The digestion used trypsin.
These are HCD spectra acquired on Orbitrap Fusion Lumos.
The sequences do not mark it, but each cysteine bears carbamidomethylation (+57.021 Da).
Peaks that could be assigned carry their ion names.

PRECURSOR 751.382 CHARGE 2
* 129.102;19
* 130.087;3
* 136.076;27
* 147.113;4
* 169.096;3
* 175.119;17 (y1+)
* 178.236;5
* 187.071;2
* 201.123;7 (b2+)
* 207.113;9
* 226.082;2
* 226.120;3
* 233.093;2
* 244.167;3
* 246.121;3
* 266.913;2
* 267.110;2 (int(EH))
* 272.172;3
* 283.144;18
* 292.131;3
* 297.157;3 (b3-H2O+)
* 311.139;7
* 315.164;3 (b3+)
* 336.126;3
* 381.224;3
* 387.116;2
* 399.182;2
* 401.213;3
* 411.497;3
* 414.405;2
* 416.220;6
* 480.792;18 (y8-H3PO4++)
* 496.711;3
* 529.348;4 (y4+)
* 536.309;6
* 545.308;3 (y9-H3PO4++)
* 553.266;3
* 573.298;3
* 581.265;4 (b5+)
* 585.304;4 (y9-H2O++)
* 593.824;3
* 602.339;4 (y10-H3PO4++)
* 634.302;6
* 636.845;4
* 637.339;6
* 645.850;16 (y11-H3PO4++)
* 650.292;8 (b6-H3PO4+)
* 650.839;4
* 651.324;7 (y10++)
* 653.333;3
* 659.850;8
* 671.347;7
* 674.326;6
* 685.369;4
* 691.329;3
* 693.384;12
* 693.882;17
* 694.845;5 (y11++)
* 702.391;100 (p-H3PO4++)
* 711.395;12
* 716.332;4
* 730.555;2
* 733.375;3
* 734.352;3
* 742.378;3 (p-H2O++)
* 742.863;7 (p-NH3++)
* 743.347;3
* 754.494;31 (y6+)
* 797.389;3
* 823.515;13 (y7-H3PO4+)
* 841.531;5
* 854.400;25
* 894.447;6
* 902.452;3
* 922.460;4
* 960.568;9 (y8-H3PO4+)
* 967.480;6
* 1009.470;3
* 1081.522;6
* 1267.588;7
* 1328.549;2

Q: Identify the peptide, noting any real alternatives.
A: ISNEHS(ph)PKLQIR
Estimated confidence: secure
Likely interfering peptide: AYGENIGYSEKDR [z=2] - b3+ 292.131, y7+ 854.400, y8+ 967.480, y9+ 1081.522, y11+ 1267.588